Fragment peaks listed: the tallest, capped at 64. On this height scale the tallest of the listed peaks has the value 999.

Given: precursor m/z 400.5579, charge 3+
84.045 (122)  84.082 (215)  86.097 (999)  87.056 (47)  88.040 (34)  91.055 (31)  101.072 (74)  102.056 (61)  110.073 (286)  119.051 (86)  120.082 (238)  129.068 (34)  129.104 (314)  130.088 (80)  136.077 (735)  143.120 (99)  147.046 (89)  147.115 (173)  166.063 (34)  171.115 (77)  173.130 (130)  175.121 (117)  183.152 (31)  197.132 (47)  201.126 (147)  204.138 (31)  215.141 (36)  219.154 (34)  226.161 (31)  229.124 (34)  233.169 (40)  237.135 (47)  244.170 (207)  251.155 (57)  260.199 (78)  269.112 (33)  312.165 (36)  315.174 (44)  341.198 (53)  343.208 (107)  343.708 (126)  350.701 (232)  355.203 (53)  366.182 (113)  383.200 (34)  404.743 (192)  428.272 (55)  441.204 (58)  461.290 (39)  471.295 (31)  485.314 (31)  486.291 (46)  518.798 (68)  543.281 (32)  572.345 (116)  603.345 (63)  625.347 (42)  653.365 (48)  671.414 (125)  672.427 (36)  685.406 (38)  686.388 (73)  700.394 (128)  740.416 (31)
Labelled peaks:
84.05	Q-NH3 immonium
84.08	K-NH3 immonium
86.10	L/I immonium
88.04	D immonium
101.07	Q immonium
110.07	H immonium
129.10	y1-H2O+
130.09	y1-NH3+
136.08	Y immonium
147.12	y1+
173.13	int VT-CO
201.13	int VT
237.14	int HV
244.17	y2+
251.16	int IH
355.20	y3-NH3+
366.18	int DIH
404.74	y7++
461.29	y8++
471.30	y4+
518.80	y9++
572.35	y5+
671.41	y6+
Peptide: YDIHVTVQPK
Confidence: near certain
Molecular formula: C55H86N14O16
Theoretical neutral mass: 1198.6346 Da
Precursor mass error: +14.4 ppm
Share of listed intensity explained: 62%
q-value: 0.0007
Precursor neutral mass: 1198.652 Da
Termini: one end was not made by the enzyme
Residues whose order the peaks leave open: V7-Q8

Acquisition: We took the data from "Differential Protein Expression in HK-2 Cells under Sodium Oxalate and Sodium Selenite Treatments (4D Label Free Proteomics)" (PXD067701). Sample origin: Homo sapiens. Recorded for this sample: strain: HK-2; material: cells. Digestion of the proteins employed trypsin. Instrument used: Q Exactive. Fragmentation used: HCD.